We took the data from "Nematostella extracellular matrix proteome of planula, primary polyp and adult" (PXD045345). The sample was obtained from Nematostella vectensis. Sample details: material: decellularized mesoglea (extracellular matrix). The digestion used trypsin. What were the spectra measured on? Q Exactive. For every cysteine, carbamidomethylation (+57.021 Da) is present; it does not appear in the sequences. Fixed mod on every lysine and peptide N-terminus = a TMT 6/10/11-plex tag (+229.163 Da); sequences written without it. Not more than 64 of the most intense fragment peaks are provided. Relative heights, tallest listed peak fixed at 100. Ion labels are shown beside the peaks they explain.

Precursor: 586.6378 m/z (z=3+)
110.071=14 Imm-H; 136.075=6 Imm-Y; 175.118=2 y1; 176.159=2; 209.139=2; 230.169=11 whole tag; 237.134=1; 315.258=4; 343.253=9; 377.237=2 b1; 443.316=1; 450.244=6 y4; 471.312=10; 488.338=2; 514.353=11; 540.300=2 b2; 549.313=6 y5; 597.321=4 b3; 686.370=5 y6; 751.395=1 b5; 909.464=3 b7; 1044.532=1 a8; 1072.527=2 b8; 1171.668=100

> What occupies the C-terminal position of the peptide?
R = arginine.

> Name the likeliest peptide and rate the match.
FYGPGTGYHVFAGR
Confidence: confident
Could also be: none close